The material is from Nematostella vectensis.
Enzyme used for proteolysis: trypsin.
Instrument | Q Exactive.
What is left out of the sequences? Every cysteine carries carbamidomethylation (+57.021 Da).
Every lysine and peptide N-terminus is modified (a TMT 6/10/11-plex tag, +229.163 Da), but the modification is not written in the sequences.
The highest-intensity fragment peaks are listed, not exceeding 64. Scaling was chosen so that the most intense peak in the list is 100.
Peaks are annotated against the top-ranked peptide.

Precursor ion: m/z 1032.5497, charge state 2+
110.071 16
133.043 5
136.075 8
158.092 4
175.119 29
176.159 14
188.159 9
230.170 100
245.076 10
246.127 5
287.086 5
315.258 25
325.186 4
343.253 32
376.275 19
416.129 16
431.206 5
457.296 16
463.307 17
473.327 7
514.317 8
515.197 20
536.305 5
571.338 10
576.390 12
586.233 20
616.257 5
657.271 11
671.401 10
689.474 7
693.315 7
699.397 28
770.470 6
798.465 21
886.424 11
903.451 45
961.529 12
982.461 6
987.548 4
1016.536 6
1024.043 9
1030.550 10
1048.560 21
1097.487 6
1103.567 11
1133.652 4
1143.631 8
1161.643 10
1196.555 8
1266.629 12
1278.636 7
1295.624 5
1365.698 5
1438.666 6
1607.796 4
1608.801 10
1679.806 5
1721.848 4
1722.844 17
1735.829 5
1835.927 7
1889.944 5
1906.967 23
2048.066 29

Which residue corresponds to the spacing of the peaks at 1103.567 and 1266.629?
The match is tyrosine (Y): gap 163.062, residue mass 163.063.

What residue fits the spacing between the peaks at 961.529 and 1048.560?
A gap of 87.031 fits serine (S), residue mass 87.032.

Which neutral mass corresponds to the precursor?
(m/z − 1.00728) × 2 = 2063.085 Da.

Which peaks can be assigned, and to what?
y1 at 175.119 | y6 at 693.315 | y8 at 903.451 | y9 at 1016.536 | y10 at 1103.567 | y11 at 1266.629 | y12 at 1365.698 | y15 at 1607.796 | y16 at 1721.848 | b1 at 343.253 | b2 at 457.296 | b3 at 514.317 | b4 at 571.338 | b5 at 699.397 | b6 at 798.465 | b7 at 961.529 | b8 at 1048.560 | b9 at 1161.643 | y1-NH3 at 158.092 | y3-NH3 at 431.206 | y8-NH3 at 886.424 | b8-H2O at 1030.550 | b9-H2O at 1143.631 | a1 at 315.258 | a5 at 671.401 | a6 at 770.470 | a9 at 1133.652 | parent-NH3 2+ at 1024.043 | int. PLGG at 325.186 | int. PLGGMC at 616.257 | imm. C(cam) at 133.043 | imm. Y at 136.075 | whole tag at 230.170

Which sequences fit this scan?
LNGGQVYSIPLGGMCIR
Estimated confidence: 99%

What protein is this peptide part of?
Proteasome subunit beta (NEMVEDRAFT_v1g101124, A7S1L2), residues 103 to 119.

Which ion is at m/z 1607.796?
Ion y15 is the peak at m/z 1607.796: the last 15 residues (GGQVYSIPLGGMCIR), charge 1+.